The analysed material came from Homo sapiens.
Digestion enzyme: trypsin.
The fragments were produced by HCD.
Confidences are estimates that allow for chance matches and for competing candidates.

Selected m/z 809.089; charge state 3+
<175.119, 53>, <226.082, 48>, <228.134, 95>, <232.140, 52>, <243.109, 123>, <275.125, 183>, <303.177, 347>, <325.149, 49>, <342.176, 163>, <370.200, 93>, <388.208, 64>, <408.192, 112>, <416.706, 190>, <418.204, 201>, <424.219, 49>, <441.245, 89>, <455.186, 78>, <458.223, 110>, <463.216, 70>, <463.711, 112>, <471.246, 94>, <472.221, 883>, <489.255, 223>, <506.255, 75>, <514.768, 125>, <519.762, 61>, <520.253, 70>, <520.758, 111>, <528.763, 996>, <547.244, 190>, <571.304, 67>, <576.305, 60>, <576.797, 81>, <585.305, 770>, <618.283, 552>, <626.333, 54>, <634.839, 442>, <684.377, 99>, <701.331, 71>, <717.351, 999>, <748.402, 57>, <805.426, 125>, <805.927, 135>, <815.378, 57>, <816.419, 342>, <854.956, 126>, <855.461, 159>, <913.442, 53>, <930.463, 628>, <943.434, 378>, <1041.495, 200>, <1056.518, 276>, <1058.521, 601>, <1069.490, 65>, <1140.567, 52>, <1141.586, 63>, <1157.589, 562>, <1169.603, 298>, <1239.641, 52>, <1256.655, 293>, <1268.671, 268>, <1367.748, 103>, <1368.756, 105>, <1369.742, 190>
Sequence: HHLTPDNQLLVVQNVVAEDAGR
How sure: 0.99
Next best: none
Backbone bonds with an ion: 19 of 21 | Source protein: Leucine-rich repeats and immunoglobulin-like domains protein 1 (LRIG1, Q96JA1) | Position in protein: 739-760 | Species: Homo sapiens | Measured neutral mass: 2424.245 Da
Assignments:
- y7, 717.351
- b9(2+), 528.763
- b8(2+), 472.221
- b10(2+), 585.305
- y9, 930.463
- y10, 1058.521
- y11, 1157.589
- y6, 618.283
- b11(2+), 634.839
- b8, 943.434
- y3, 303.177
- y8, 816.419
- b10, 1169.603
- y12, 1256.655
- b9, 1056.518
- b11, 1268.671
- b4, 489.255
- y4, 418.204
- y10-17, 1041.495
- y5, 547.244
- y13, 1369.742
- b2, 275.125
- internal-VQN, 342.176
- b15(2+) isotope, 855.461
- b14(2+) isotope, 805.927
- b15(2+), 854.956
- b14(2+), 805.426
- internal-NQ, 243.109
- b7(2+), 408.192
- b8-17(2+), 463.711
- y10-18(2+), 520.758
- b12 isotope, 1368.756
- b12, 1367.748
- b12(2+), 684.377
- internal-VQ, 228.134
- b4-18, 471.246
- b3-18, 370.200
- internal-VVQN, 441.245
- b10-17(2+), 576.797
- internal-PDNQ, 455.186
- b6, 701.331
- b8-18(2+), 463.216
- b9-17(2+), 520.253
- b3, 388.208
- b9-18(2+), 519.762
- b10-18(2+), 576.305
- b7, 815.378
- b13(2+), 748.402
- y1, 175.119
- y9-17, 913.442
- y2, 232.140
- y12-17, 1239.641
- y11-17, 1140.567